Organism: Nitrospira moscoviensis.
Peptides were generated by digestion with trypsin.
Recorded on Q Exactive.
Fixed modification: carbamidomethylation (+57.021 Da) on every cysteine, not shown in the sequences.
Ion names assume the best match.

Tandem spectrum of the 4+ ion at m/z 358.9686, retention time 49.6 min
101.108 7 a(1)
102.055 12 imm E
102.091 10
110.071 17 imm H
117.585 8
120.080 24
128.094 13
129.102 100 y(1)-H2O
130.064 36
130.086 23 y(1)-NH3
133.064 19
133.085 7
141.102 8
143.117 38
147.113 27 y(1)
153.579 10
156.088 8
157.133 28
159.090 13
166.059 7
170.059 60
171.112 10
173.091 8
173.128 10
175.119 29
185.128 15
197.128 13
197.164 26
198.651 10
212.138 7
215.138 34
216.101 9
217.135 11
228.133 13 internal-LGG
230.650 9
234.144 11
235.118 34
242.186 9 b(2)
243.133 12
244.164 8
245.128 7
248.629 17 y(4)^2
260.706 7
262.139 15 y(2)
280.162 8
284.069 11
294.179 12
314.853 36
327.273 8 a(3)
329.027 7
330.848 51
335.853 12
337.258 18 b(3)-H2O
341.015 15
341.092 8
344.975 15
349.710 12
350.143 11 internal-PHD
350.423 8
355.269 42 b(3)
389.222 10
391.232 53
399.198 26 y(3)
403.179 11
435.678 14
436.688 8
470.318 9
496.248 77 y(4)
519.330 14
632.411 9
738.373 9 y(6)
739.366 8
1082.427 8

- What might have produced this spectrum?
  KLILGGIEIPHDK, probability 0.99

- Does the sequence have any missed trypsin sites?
  After K1; 1 in total.

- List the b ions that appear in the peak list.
  b2 and b3.

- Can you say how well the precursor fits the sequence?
  theoretical_mz=358.9685; error=+0.2 ppm.